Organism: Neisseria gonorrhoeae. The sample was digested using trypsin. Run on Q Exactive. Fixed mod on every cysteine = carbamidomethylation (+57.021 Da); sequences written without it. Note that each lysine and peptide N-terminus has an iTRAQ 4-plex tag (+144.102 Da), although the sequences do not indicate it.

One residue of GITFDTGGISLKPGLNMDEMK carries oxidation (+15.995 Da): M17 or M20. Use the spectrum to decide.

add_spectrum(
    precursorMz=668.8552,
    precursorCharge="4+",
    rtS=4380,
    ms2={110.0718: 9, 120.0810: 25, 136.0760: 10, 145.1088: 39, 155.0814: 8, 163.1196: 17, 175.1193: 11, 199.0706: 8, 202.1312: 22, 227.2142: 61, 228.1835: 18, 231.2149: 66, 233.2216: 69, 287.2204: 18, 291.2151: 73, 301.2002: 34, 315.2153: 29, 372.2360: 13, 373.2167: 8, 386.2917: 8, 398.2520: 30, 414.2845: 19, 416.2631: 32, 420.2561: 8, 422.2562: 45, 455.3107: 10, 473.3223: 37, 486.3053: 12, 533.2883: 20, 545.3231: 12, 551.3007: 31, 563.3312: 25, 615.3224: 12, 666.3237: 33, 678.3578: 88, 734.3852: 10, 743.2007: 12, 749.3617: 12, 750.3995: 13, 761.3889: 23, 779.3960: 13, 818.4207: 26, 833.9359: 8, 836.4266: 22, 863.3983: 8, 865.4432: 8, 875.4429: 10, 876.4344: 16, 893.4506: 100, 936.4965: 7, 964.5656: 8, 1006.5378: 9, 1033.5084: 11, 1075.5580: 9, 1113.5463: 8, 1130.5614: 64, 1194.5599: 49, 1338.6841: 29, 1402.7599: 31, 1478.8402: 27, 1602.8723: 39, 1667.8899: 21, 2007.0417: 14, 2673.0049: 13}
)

The answer is M17, corresponding to GITFDTGGISLKPGLNM[Oxidation]DEMK. When tested against y2 at 422.2562, y3 at 551.3007 and y4 at 666.3237, the placement at M17 holds and the placement at M20 does not.

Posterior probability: 0.98
Annotated peaks: [(120.0810, "F immonium"), (145.1088, "whole tag"), (155.0814, "int(PG)"), (202.1312, "b1"), (287.2204, "a2"), (291.2151, "y1"), (315.2153, "b2"), (386.2917, "int(LK)"), (398.2520, "b3-H2O"), (416.2631, "b3"), (422.2562, "y2"), (455.3107, "int(SLK-H2O)"), (473.3223, "int(SLK)"), (533.2883, "y3-H2O"), (545.3231, "b4-H2O"), (551.3007, "y3"), (563.3312, "b4"), (666.3237, "y4"), (678.3578, "b5"), (749.3617, "y5-CH4SO"), (761.3889, "b6-H2O"), (818.4207, "b7-H2O"), (833.9359, "y12^2"), (836.4266, "b7"), (875.4429, "b8-H2O"), (893.4506, "b8"), (1006.5378, "b9"), (1033.5084, "y8-CH4SO"), (1075.5580, "b10-H2O"), (1130.5614, "y9-CH4SO"), (1194.5599, "y9"), (1402.7599, "y10-CH4SO"), (1478.8402, "b12"), (1602.8723, "y12-CH4SO")]